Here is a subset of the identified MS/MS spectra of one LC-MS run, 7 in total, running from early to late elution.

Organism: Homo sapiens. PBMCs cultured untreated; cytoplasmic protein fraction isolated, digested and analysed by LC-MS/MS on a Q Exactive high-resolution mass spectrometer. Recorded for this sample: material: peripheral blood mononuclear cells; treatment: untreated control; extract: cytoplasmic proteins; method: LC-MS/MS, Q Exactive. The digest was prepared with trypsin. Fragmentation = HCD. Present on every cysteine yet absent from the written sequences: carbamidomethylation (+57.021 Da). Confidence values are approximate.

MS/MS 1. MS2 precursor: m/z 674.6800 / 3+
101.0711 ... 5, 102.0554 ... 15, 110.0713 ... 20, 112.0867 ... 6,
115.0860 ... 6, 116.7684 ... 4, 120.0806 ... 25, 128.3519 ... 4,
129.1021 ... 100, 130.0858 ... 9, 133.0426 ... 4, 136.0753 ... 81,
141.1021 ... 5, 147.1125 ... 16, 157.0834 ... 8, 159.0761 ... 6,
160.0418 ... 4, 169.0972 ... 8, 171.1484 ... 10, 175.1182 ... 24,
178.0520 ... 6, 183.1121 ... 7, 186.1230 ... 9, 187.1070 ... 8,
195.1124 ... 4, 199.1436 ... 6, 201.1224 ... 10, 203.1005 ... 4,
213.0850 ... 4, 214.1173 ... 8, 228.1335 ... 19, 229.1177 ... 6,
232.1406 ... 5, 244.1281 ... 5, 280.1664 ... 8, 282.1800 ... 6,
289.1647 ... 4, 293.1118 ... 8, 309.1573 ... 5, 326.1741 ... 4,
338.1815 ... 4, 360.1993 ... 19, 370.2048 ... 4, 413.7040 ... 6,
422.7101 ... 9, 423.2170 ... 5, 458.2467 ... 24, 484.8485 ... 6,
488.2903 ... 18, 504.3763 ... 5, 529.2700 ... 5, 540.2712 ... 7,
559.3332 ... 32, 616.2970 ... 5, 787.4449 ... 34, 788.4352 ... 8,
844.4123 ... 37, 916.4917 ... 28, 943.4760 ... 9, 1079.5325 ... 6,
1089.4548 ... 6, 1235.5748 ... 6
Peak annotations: 175.1182 = y1+, 232.1406 = y2+, 360.1993 = y3+, 488.2903 = y4+, 559.3332 = y5+, 280.1664 = y5++, 787.4449 = y7+, 916.4917 = y8+, 1079.5325 = y9+, 540.2712 = y9++, 529.2700 = b4+, 616.2970 = b5+, 844.4123 = b7+, 422.7101 = b7++, 943.4760 = b8+, 1235.5748 = b10+, 413.7040 = b7-H2O++, 183.1121 = internal-SL-H2O, 201.1224 = internal-SL, 229.1177 = internal-LD, 293.1118 = internal-YE, 101.0711 = immonium Q, 102.0554 = immonium E, 112.0867 = immonium R-NH3, 136.0753 = immonium Y
Ranked matches:
1. DRKESLDVYELDAKQGR | firm
Modifications: none
Chemical formula: C85H140N26O31
Bond coverage: 11 of 16

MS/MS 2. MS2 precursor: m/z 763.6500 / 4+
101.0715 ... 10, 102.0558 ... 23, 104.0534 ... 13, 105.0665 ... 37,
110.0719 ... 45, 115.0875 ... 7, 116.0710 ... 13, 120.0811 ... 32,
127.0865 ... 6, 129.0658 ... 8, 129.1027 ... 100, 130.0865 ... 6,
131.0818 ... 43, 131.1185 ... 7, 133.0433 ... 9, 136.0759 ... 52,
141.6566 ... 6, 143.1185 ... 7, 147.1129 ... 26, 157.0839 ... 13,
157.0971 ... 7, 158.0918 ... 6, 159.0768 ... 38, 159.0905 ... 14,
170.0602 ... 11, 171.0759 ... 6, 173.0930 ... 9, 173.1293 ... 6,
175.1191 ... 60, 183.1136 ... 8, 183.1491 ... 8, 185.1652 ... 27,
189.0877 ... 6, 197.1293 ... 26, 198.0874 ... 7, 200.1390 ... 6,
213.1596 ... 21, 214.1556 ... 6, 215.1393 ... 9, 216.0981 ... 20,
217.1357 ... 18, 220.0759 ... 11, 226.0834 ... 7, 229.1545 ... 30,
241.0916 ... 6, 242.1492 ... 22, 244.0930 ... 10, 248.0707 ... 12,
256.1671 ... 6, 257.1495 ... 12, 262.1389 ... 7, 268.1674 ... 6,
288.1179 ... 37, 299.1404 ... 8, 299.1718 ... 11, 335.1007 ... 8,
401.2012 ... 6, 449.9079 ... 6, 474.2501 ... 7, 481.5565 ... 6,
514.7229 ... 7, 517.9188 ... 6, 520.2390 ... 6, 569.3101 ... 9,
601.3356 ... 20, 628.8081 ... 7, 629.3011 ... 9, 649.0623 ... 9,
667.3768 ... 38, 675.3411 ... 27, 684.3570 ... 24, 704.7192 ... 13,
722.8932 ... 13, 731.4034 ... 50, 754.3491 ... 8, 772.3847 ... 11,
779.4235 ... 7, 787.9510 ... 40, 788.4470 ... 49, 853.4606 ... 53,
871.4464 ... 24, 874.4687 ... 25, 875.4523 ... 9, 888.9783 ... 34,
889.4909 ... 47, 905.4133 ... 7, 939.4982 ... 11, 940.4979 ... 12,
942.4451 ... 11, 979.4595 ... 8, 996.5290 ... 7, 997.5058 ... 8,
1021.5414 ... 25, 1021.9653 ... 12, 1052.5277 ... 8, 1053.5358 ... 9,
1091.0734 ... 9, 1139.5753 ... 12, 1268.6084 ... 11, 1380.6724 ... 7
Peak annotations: 175.1191 = y1+, 667.3768 = y11++, 731.4034 = y12++, 787.9510 = y13++, 853.4606 = y14++, 569.3101 = y14+++, 888.9783 = y15++, 939.4982 = y16++, 996.5290 = y17++, 159.0768 = b2+, 288.1179 = b3+, 401.2012 = b4+, 772.3847 = b7+, 871.4464 = b8+, 158.0918 = y1-NH3+, 722.8932 = y12-NH3++, 779.4235 = y13-NH3++, 628.8081 = b12-H2O++, 629.3011 = b12-NH3++, 131.0818 = a2+, 101.0715 = immonium Q, 102.0558 = immonium E, 104.0534 = immonium M, 788.4470 = y13++ iso1
Ranked matches:
1. SAELNKEVSTNTAMIQTSKTEITELRR selected as M+1 | good
Modifications: none
Chemical formula: C126H220N38O47S
Bond coverage: 13 of 26

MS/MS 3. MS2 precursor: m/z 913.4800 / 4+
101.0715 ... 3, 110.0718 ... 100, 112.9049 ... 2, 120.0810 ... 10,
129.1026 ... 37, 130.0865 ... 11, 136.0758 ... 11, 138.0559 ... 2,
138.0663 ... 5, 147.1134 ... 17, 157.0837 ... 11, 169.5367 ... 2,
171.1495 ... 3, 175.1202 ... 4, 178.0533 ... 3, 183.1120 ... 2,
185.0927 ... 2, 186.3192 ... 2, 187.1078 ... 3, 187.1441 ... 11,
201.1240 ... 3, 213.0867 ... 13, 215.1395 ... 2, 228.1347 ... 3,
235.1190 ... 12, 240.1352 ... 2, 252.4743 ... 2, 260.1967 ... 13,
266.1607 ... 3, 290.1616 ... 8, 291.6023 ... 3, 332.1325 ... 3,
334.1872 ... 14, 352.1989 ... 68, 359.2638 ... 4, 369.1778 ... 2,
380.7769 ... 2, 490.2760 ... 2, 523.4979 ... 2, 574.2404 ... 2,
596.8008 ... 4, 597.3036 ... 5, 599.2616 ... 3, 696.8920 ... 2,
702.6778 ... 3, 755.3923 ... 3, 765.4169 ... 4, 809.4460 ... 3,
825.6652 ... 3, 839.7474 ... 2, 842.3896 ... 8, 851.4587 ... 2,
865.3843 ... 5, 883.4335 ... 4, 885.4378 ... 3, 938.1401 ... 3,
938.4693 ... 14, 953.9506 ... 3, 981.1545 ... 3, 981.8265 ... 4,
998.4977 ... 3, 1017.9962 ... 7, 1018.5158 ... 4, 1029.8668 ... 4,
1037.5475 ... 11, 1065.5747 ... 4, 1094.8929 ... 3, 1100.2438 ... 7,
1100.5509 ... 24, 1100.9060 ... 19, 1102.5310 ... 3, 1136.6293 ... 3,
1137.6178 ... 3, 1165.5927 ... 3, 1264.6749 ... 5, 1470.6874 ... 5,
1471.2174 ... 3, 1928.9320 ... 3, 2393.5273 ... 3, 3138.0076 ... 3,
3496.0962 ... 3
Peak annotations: 147.1134 = y1+, 260.1967 = y2+, 359.2638 = y3+, 809.4460 = y7+, 938.4693 = y8+, 1037.5475 = y9+, 1136.6293 = y10+, 1264.6749 = y11+, 696.8920 = y12++, 765.4169 = y13++, 1100.2438 = y28+++, 215.1395 = b2+, 352.1989 = b3+, 597.3036 = b11++, 129.1026 = y1-H2O+, 130.0865 = y1-NH3+, 334.1872 = b3-H2O+, 187.1441 = a2+, 185.0927 = internal-PD-CO, 213.0867 = internal-PD, 228.1347 = internal-QV, 235.1190 = internal-HP, 266.1607 = internal-HK, 101.0715 = immonium Q, 110.0718 = immonium H, 136.0758 = immonium Y
Ranked matches:
1. TLHPDLGTDKDKEQWKEVHKQVVESAYEVIK selected as M+1 | good
Modifications: none
Chemical formula: C163H257N43O52
Bond coverage: 13 of 30

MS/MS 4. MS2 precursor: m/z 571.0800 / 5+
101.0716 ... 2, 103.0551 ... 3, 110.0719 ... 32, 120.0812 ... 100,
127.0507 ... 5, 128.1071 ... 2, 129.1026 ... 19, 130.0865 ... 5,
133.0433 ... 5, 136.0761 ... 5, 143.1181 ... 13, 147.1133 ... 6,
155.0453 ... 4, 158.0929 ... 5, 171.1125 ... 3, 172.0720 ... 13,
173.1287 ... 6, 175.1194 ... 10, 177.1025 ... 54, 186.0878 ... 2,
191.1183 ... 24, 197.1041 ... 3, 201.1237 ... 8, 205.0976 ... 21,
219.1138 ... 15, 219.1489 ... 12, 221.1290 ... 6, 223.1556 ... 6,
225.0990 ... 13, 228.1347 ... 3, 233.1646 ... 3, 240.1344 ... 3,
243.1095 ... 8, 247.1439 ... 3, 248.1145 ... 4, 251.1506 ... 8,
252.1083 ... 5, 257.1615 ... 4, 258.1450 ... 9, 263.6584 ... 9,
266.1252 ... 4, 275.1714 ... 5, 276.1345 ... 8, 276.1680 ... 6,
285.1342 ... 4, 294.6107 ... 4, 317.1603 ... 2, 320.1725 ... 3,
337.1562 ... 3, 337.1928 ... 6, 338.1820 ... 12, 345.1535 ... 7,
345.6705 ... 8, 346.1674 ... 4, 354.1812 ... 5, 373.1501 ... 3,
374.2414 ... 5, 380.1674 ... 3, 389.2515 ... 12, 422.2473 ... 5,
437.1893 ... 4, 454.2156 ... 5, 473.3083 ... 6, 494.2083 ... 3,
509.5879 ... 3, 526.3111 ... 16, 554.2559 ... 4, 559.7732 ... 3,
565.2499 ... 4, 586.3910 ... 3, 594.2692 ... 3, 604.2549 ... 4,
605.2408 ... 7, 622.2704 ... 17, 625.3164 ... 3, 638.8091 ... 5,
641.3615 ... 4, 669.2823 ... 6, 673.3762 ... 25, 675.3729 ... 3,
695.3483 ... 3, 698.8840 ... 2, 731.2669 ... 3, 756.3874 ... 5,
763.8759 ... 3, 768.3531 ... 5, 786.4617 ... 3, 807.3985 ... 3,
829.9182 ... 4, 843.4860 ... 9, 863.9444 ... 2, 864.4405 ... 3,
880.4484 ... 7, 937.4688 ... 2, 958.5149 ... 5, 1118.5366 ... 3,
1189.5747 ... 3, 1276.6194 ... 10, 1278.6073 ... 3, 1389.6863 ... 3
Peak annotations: 175.1194 = y1+, 276.1680 = y2+, 389.2515 = y3+, 526.3111 = y4+, 263.6584 = y4++, 673.3762 = y5+, 337.1928 = y5++, 786.4617 = y6+, 843.4860 = y7+, 422.2473 = y7++, 958.5149 = y8+, 320.1725 = y8+++, 1118.5366 = y9+, 559.7732 = y9++, 1189.5747 = y10+, 1276.6194 = y11+, 638.8091 = y11++, 1389.6863 = y12+, 695.3483 = y12++, 763.8759 = y13++, 509.5879 = y13+++, 807.3985 = y14++, 863.9444 = y15++, 937.4688 = y16++, 625.3164 = y16+++, 266.1252 = b3+, 380.1674 = b4+, 437.1893 = b5+, 565.2499 = b6+, 622.2704 = b7+, 158.0929 = y1-NH3+, 248.1145 = b3-H2O+, 604.2549 = b7-H2O+, 605.2408 = b7-NH3+, 554.2559 = b12-H2O++, 101.0716 = a2+, 143.1181 = internal-GL-CO, 171.1125 = internal-GL, 172.0720 = internal-NG, 173.1287 = internal-LS-CO, 186.0878 = internal-GQ, 191.1183 = internal-AF-CO, 197.1041 = internal-SH-CO, 201.1237 = internal-LS, 219.1138 = internal-AF, 223.1556 = internal-HI-CO, 225.0990 = internal-SH, 228.1347 = internal-GLG, 243.1095 = internal-GQG, 251.1506 = internal-HI, 252.1083 = internal-HN, 285.1342 = internal-FH, 338.1820 = internal-LSH, 110.0719 = immonium H, 120.0812 = immonium F, 133.0433 = immonium C(cam), 864.4405 = y15++ iso1
Ranked matches:
1. GAHNGQGLGN[+0.9840]AFLSHISACDGIFHLTR | good
2. GAHNGQGLGNAFLSHISACDGIFHLTR selected as M+1 | speculative
Deamidation and a 13C precursor both add about 1 Da.
Modifications: deamidation on N10
Chemical formula: C123H187N39O38S
Bond coverage: 21 of 26

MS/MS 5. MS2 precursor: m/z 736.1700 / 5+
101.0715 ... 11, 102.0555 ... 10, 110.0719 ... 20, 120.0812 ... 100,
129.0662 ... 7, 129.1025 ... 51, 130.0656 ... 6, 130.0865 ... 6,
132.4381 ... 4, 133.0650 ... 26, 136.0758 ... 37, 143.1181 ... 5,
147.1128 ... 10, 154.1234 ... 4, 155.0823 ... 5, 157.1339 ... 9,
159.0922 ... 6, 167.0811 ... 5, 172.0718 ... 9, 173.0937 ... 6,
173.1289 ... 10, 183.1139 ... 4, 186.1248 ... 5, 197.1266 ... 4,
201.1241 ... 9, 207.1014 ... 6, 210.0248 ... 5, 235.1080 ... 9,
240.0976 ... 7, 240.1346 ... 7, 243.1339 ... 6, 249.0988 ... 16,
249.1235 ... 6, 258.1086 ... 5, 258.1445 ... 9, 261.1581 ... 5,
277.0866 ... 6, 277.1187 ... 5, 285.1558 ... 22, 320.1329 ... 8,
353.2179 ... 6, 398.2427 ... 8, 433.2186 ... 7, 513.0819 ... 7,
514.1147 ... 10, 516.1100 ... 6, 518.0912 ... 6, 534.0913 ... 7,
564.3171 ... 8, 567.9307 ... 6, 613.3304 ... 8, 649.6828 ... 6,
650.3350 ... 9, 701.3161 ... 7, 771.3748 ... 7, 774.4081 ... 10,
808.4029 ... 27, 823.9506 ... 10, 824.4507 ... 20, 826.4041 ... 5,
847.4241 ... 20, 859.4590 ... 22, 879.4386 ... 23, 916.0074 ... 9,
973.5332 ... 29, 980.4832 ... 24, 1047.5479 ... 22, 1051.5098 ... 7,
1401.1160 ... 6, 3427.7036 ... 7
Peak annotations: 147.1128 = y1+, 650.3350 = y6+, 808.4029 = y8+, 879.4386 = y9+, 980.4832 = y10+, 1051.5098 = y11+, 243.1339 = b2+, 613.3304 = b5+, 774.4081 = b12++, 823.9506 = b13++, 859.4590 = b14++, 916.0074 = b15++, 973.5332 = b16++, 129.1025 = y1-H2O+, 130.0865 = y1-NH3+, 258.1445 = y2-H2O+, 130.0656 = y2-NH3++, 102.0555 = a1+, 155.0823 = internal-AT-H2O, 173.0937 = internal-AT, 173.1289 = internal-SL-CO, 183.1139 = internal-SL-H2O, 201.1241 = internal-SL, 240.0976 = internal-EQ-H2O, 249.1235 = internal-FE-CO, 258.1086 = internal-EQ, 277.0866 = internal-EM[+15.9949], 277.1187 = internal-FE, 101.0715 = immonium Q, 120.0812 = immonium F, 136.0758 = immonium Y
Ranked matches:
1. EIVRDIKEKLCYVALDFEQEM[+15.9949]ATAASSSSLEK | good
Modifications: oxidation on M21
Chemical formula: C158H258N40O56S2
Bond coverage: 13 of 31

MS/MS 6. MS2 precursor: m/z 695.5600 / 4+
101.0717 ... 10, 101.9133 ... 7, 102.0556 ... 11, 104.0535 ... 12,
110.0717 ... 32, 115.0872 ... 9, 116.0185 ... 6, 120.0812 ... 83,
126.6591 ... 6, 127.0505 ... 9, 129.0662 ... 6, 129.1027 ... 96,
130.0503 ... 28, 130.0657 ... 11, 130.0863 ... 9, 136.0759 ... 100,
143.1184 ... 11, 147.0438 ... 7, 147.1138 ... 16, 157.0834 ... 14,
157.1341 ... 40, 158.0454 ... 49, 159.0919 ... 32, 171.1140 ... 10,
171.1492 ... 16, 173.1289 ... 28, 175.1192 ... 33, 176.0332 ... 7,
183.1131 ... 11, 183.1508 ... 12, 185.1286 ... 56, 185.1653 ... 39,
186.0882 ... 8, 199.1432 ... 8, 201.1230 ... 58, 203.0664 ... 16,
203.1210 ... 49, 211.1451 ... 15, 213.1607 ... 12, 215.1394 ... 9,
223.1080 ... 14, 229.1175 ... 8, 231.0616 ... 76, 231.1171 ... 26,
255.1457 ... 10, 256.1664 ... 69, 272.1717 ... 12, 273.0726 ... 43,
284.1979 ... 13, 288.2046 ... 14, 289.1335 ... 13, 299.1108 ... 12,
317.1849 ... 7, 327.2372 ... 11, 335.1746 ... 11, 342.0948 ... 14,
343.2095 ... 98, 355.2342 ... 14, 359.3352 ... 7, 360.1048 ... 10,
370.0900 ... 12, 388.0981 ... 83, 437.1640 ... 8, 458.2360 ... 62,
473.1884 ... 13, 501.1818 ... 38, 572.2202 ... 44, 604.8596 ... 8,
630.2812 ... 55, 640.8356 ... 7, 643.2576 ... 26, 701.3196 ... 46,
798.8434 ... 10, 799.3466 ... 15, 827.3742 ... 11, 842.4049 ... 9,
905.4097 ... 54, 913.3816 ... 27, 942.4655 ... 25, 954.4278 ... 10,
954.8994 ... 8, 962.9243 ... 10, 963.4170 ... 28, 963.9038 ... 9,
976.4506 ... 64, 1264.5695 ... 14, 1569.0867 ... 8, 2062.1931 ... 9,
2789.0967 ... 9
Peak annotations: 175.1192 = y1+, 272.1717 = y2+, 343.2095 = y3+, 458.2360 = y4+, 630.2812 = y6+, 701.3196 = y7+, 905.4097 = y9+, 976.4506 = y10+, 1264.5695 = y12+, 798.8434 = y16++, 913.3816 = y18++, 962.9243 = y19++, 158.0454 = b1+, 273.0726 = b2+, 388.0981 = b3+, 501.1818 = b4+, 572.2202 = b5+, 643.2576 = b6+, 255.1457 = y2-NH3+, 370.0900 = b3-H2O+, 130.0503 = a1+, 360.1048 = a3+, 473.1884 = a4+, 101.0717 = internal-AG-CO, 129.0662 = internal-AG, 157.1341 = internal-IA-CO, 171.1492 = internal-VV-CO, 185.1286 = internal-IA, 185.1653 = internal-LV-CO, 199.1432 = internal-VV, 201.1230 = internal-DI-CO, 203.0664 = internal-DD-CO, 213.1607 = internal-LV, 229.1175 = internal-DI, 231.0616 = internal-DD, 256.1664 = internal-IAA, 284.1979 = internal-ALV, 289.1335 = internal-CK, 355.2342 = internal-AALV, 104.0535 = immonium M, 120.0812 = immonium F, 799.3466 = y16++ iso1
Ranked matches:
1. [+42.0106]-DDDIAALVVDNGSGMCKAGFAGDDAPR | firm
Modifications: acetylation on the N-terminus
Chemical formula: C114H179N33O44S2
Bond coverage: 18 of 26

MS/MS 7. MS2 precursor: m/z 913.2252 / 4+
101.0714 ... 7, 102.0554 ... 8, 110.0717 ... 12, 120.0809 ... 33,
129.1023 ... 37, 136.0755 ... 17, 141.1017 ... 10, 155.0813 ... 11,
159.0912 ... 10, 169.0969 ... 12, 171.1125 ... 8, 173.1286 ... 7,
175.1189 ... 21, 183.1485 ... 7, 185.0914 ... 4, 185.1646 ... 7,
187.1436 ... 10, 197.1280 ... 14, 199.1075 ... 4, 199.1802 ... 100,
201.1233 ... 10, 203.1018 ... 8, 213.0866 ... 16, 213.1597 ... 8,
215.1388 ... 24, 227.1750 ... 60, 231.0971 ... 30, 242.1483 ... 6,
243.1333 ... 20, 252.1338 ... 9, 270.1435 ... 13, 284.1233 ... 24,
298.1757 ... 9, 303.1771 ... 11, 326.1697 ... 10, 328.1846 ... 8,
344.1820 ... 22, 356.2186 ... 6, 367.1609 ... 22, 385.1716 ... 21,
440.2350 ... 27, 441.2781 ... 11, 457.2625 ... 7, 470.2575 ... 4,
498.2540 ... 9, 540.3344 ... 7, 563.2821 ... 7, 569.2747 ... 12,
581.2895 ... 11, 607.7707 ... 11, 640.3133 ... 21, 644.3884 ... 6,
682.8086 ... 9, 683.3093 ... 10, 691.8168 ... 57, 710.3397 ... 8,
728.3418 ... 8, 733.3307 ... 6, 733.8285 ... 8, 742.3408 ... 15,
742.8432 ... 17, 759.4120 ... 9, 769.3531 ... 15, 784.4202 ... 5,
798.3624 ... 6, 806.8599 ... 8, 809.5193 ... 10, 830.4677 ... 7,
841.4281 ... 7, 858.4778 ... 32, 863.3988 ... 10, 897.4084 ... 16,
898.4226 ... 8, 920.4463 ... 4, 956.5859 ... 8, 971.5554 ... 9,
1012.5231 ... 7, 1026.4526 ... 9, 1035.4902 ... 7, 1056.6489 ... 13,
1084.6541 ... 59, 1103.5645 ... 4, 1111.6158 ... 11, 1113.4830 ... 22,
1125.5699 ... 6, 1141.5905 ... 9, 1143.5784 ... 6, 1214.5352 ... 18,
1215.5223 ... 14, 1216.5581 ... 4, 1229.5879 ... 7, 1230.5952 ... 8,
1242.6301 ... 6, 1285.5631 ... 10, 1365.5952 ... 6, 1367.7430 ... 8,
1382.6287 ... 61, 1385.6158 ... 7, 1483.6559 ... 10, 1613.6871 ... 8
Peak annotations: 175.1189 = y1+, 303.1771 = y2+, 440.2350 = y3+, 569.2747 = y4+, 640.3133 = y5+, 769.3531 = y6+, 897.4084 = y7+, 1026.4526 = y8+, 1113.4830 = y9+, 1214.5352 = y10+, 607.7707 = y10++, 1285.5631 = y11+, 1382.6287 = y12+, 691.8168 = y12++, 1483.6559 = y13+, 742.3408 = y13++, 806.8599 = y14++, 863.3988 = y15++, 227.1750 = b2+, 441.2781 = b4+, 540.3344 = b5+, 809.5193 = b7+, 956.5859 = b8+, 1084.6541 = b9+, 1367.7430 = b12+, 1365.5952 = y12-NH3+, 682.8086 = y12-H2O++, 683.3093 = y12-NH3++, 733.3307 = y13-H2O++, 733.8285 = y13-NH3++, 798.3624 = y14-NH3++, 199.1802 = a2+, 1056.6489 = a9+, 141.1017 = internal-PA-CO, 155.0813 = internal-PG, 169.0969 = internal-PA, 171.1125 = internal-TP-CO, 185.1646 = internal-IV-CO, 187.1436 = internal-TL-CO, 197.1280 = internal-TL-H2O, 199.1075 = internal-TP, 203.1018 = internal-ET-CO, 213.0866 = internal-ET-H2O, 213.1597 = internal-IV, 215.1388 = internal-TL, 231.0971 = internal-ET, 243.1333 = internal-EI, 252.1338 = internal-TPA-H2O, 270.1435 = internal-TPA, 284.1233 = internal-PGE, 326.1697 = internal-ETL-H2O, 328.1846 = internal-IVD, 344.1820 = internal-ETL, 356.2186 = internal-EIL, 385.1716 = internal-PGET, 457.2625 = internal-LTEI, 498.2540 = internal-PGETL, 101.0714 = immonium Q, 102.0554 = immonium E, 110.0717 = immonium H, 120.0809 = immonium F, 742.8432 = y13++ iso1
Ranked matches:
1. LIVDVIRFQPGETLTEILETPATSEQEAEHQR | firm
Modifications: none
Chemical formula: C159H257N43O55
Bond coverage: 22 of 31